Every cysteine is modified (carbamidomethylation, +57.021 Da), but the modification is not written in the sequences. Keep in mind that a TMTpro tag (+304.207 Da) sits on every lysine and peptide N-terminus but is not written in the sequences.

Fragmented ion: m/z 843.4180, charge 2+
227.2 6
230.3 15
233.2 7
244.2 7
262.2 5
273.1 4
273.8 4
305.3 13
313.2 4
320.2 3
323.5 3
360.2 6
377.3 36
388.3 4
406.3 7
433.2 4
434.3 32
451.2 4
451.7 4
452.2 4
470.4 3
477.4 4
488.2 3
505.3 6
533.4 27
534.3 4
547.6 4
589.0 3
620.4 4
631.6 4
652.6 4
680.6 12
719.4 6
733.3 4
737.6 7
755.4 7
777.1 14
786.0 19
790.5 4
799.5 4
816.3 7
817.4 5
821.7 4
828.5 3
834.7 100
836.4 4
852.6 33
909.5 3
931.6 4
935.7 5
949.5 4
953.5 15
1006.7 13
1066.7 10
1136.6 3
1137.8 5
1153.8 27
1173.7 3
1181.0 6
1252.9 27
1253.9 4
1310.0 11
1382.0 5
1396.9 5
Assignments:
377.3  y3 +SRD
620.4  y5 +NE
949.5  y8 +DTL
1006.7  y9 +G
1153.8  y10 +F
1252.9  y11 +V
434.3  b1 +E
533.4  b2 +V
680.6  b3 +F
737.6  b4 +G
852.6  b5 +D
953.5  b6 +T
1066.7  b7 +L
1310.0  b9 +NE
1396.9  b10 +S
777.1  b11^2 +R
931.6  y8-H2O
1136.6  y10-NH3
719.4  b4-H2O
935.7  b6-H2O
406.3  a1
652.6  a3
534.3  b2 13C
1253.9  y11 13C
Best hit: EVFGDTLNESRD
P(correct): 99%
Modifications: only the fixed ones
Precursor mass error: -0.9 ppm
Share of listed intensity explained: 50%
Residues the ladder does not order: N8-E9

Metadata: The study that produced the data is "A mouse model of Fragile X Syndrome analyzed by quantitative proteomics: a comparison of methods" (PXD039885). Species of origin: Mus musculus. The study compares seven quantitative proteomics strategies (label-free DDA, BoxCar, DIA, and several TMTpro methods including MS2, SPS-MS3, real-time search and complementary ion quantification) on cerebellum from wild type and Fmr1 knockout mice, a model of Fragile X Syndrome. Four biological replicates per genotype, each pooled from three mice, were prepared. In TMT runs all samples of both genotypes are multiplexed in one run. Sample details: material: cerebellum; tmt mix: wild type and Fmr1 knockout. The proteins had been digested by trypsin. Acquisition details: instrument Orbitrap Eclipse, fragmentation HCD. Fragment tolerance: 0.5 m/z.